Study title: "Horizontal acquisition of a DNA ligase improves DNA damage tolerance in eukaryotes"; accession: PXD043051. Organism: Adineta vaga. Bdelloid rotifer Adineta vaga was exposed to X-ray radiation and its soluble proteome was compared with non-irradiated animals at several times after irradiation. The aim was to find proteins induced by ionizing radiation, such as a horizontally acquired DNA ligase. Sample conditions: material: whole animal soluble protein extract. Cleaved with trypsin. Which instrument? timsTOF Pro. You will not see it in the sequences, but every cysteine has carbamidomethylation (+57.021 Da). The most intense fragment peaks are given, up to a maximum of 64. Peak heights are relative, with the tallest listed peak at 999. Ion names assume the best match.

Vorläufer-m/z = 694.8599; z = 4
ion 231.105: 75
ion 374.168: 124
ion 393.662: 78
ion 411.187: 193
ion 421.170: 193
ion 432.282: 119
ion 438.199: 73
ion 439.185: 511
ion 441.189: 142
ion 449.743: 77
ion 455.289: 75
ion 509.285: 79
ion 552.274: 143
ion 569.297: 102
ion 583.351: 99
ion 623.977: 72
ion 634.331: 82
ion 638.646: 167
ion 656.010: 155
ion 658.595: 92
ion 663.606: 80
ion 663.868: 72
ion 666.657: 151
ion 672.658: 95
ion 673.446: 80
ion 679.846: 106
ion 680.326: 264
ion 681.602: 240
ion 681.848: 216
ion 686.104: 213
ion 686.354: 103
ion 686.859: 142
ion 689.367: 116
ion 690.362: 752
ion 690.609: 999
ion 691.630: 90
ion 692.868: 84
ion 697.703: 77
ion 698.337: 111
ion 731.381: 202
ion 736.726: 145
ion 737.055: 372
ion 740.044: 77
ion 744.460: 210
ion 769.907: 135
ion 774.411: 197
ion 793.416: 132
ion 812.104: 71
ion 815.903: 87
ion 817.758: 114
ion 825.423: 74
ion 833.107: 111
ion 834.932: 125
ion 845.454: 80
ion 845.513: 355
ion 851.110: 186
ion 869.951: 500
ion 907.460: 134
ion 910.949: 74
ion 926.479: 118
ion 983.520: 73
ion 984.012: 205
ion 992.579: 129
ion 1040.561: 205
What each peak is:
432.282 y4
744.460 y7
845.513 y8
992.579 y9
769.907 y14(2+)
869.951 y16(2+)
926.479 y17(2+)
983.520 y18(2+)
656.010 y18(3+)
736.726 y20(3+)
774.411 y21(3+)
851.110 y23(3+)
569.297 b5
698.337 b6
692.868 y13-NH3(2+)
825.423 y15-H2O(2+)
438.199 b4-H2O
439.185 b4-NH3
552.274 b5-NH3
680.326 b6-H2O
793.416 b7-H2O
907.460 b8-H2O
679.846 b12-NH3(2+)
815.903 b15-NH3(2+)
690.362 precursor-H2O(4+)
690.609 precursor-NH3(4+)
737.055 y20(3+) 13C
Possible peptides:
* QPTELELNIAEHQGSHFTQIATALK: 99%
PTMs: none
Theoretical neutral mass: 2775.4192 Da
Intensity explained: 58%
Backbone bonds with an ion: 12 of 24
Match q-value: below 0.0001
Neutral mass: 2775.410 Da
Residues the ladder does not order: Q1-P2, T3-E4, A10-E11, H12-H16, Q19-A21, T22-K25